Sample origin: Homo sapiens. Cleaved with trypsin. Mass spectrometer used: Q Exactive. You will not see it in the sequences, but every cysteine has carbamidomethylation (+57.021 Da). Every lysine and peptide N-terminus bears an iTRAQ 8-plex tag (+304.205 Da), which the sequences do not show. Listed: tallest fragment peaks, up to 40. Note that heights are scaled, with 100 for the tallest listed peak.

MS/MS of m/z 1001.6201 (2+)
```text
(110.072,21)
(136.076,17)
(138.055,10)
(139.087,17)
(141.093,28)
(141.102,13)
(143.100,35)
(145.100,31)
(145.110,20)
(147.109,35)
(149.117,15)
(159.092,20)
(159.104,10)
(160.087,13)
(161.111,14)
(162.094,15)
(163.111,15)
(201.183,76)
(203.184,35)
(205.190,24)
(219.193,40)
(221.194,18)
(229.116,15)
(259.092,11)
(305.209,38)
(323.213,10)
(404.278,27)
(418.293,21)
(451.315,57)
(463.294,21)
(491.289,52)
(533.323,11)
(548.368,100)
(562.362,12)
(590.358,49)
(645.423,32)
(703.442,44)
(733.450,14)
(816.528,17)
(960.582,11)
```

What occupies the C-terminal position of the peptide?
K, that is, lysine.

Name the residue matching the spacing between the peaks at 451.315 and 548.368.
That is a gap of 97.053, so it matches proline (P) (residue mass 97.053).

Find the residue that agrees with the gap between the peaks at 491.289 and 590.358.
Delta = 99.069; match: valine (V) (residue mass 99.068).

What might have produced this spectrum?
WVLIGSPLVGQPK (confidence 99%)

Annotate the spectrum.
W immonium (159.092) | tag ion (305.209) | y1 (451.315) | a1 (463.294) | b1 (491.289) | y2 (548.368) | a2 (562.362) | b2 (590.358) | b3 (703.442) | y4 (733.450) | b4 (816.528) | b6 (960.582)